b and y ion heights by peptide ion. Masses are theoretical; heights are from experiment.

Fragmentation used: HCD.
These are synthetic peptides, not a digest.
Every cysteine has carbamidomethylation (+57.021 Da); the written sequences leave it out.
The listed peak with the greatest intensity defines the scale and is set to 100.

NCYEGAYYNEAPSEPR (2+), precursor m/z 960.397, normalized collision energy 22
272.172 <29> <y2>
275.081 <29> <b2>
401.214 <3> <y3>
438.144 <16> <b3>
488.246 <2> <y4>
567.187 <21> <b4>
585.299 <100> <y5>
624.208 <4> <b5>
656.336 <28> <y6>
695.245 <19> <b6>
785.379 <11> <y7>
823.360 <9> <y14^2>
858.309 <16> <b7>
899.422 <25> <y8>
903.375 <4> <y15^2>
1021.372 <11> <b8>
1062.485 <43> <y9>
1135.415 <5> <b9>
1225.548 <44> <y10>
1264.458 <15> <b10>
1296.585 <12> <y11>
1335.495 <37> <b11>
1353.607 <41> <y12>
1482.650 <24> <y13>
1645.713 <20> <y14>
1648.622 <11> <b14>

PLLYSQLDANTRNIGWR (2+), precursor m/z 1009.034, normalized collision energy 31
175.119 <57> <y1>
211.144 <78> <b2>
324.228 <64> <b3>
361.198 <6> <y2>
418.220 <19> <y3>
487.292 <18> <b4>
531.304 <10> <y4>
544.291 <100> <y9^2>
574.324 <8> <b5>
601.805 <7> <y10^2>
645.347 <18> <y5>
658.347 <6> <y11^2>
702.382 <11> <b6>
722.376 <8> <y12^2>
743.886 <4> <b13^2>
765.892 <11> <y13^2>
800.428 <4> <b14^2>
815.466 <8> <b7>
828.939 <3> <b15^2>
847.424 <14> <y14^2>
902.495 <5> <y7>
903.966 <20> <y15^2>
930.493 <47> <b8>
960.508 <10> <y16^2>
1001.530 <6> <b9>
1016.538 <5> <y8>
1087.576 <73> <y9>
1202.603 <7> <y10>
1372.722 <7> <b12>
1486.765 <4> <b13>
1530.777 <6> <y13>
1656.870 <5> <b15>
1842.950 <13> <b16>

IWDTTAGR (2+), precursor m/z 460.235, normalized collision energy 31
175.119 <4> <y1>
232.140 <2> <y2>
300.171 <9> <b2>
303.178 <4> <y3>
403.693 <1> <y7^2>
404.225 <8> <y4>
415.198 <2> <b3>
505.273 <39> <y5>
620.300 <100> <y6>
806.379 <40> <y7>

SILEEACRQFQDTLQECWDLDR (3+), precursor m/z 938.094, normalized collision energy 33
175.119 <64> <y1>
201.123 <100> <b2>
314.207 <26> <b3>
403.230 <59> <y3>
518.257 <25> <y4>
704.336 <37> <y5>
864.367 <64> <y6>
993.409 <77> <y7>
1085.476 <19> <y16^2>
1087.520 <27> <b9>
1120.994 <21> <y17^2>
1121.468 <80> <y8>
1185.516 <25> <y18^2>
1234.589 <48> <b10>
1250.037 <33> <y19^2>
1306.579 <45> <y20^2>
1335.600 <22> <y10>
1450.627 <16> <y11>
1477.674 <15> <b12>

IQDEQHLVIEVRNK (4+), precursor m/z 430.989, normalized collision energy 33
147.113 <18> <y1>
242.150 <12> <b2>
258.666 <37> <y4^2>
261.156 <7> <y2>
323.188 <6> <y5^2>
357.177 <4> <b3>
369.893 <5> <y9^3>
376.172 <8> <b6^2>
379.730 <24> <y6^2>
417.257 <17> <y3>
429.264 <9> <y7^2>
432.714 <2> <b7^2>
455.593 <1> <y11^3>
485.806 <11> <y8^2>
493.935 <13> <y12^3>
516.325 <74> <y4>
525.614 <6> <b13^3>
554.335 <30> <y9^2>
618.365 <5> <y10^2>
645.368 <100> <y5>
682.886 <6> <y11^2>
740.399 <12> <y12^2>
751.337 <5> <b6>
758.452 <96> <y6>
857.520 <50> <y7>
963.489 <4> <b8>
970.604 <15> <y8>

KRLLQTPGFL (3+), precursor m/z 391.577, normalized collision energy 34
132.102 <100> <y1>
279.170 <8> <y2>
285.203 <2> <b2>
320.219 <2> <b5^2>
370.742 <12> <b6^2>
398.287 <1> <b3>
419.269 <4> <b7^2>
433.245 <1> <y4>
447.780 <25> <b8^2>
511.371 <3> <b4>
521.314 <4> <b9^2>
639.430 <13> <b5>
740.478 <15> <b6>
894.552 <25> <b8>

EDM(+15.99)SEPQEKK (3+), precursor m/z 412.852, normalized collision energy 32
138.108 <3> <y2^2>
147.113 <31> <y1>
245.077 <5> <b2>
275.208 <27> <y2>
315.184 <96> <y5^2>
404.250 <25> <y3>
423.222 <17> <y7^2>
532.309 <19> <y4>
629.362 <100> <y5>

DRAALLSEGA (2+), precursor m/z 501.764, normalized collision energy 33
147.076 <100> <y2>
272.135 <5> <b2>
276.119 <7> <y3>
320.692 <3> <b6^2>
343.172 <3> <b3>
363.151 <8> <y4>
364.208 <6> <b7^2>
414.210 <14> <b4>
428.730 <1> <b8^2>
444.251 <1> <y9^2>
457.241 <2> <b9^2>
476.235 <2> <y5>
527.294 <63> <b5>
640.378 <76> <b6>
727.410 <42> <b7>
731.393 <1> <y8>
856.452 <44> <b8>
913.474 <9> <b9>

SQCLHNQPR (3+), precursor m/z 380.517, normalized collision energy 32
175.119 <28> <y1>
216.098 <16> <b2>
272.172 <46> <y2>
326.170 <75> <y5^2>
376.129 <2> <b3>
382.712 <9> <y6^2>
400.230 <24> <y3>
462.727 <20> <y7^2>
514.273 <100> <y4>
651.332 <74> <y5>

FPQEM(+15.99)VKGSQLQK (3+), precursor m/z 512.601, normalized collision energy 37
147.113 <84> <y1>
245.128 <21> <b2>
275.171 <40> <y2>
388.255 <18> <y3>
394.735 <13> <y7^2>
444.269 <6> <y8^2>
516.314 <7> <y4>
517.787 <6> <y9^2>
582.308 <24> <y10^2>
603.346 <12> <y5>
631.316 <4> <b11^2>
646.337 <27> <y11^2>
649.265 <5> <b5>
660.367 <100> <y6>
694.864 <41> <y12^2>
748.333 <11> <b6>
788.462 <42> <y7>
1034.566 <7> <y9>
1163.609 <9> <y10>

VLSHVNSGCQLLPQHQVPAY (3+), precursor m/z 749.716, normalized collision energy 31
182.081 <15> <y1>
253.118 <15> <y2>
350.171 <100> <y3>
397.711 <5> <b8^2>
437.251 <11> <b4>
470.238 <4> <y8^2>
536.319 <21> <b5>
541.756 <23> <b10^2>
598.298 <17> <b11^2>
650.362 <10> <b6>
714.357 <9> <y6>
737.394 <6> <b7>
794.416 <10> <b8>
835.925 <8> <b15^2>
899.954 <32> <b16^2>
939.468 <31> <y8>
949.489 <34> <b17^2>
954.446 <11> <b9>
1033.534 <5> <b19^2>
1082.505 <27> <b10>
1195.589 <21> <b11>
1308.673 <31> <b12>

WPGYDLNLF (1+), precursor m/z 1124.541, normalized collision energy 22
619.251 <27> <b5>
841.409 <26> <y7>
846.378 <38> <b7>
938.462 <44> <y8>
959.462 <100> <b8>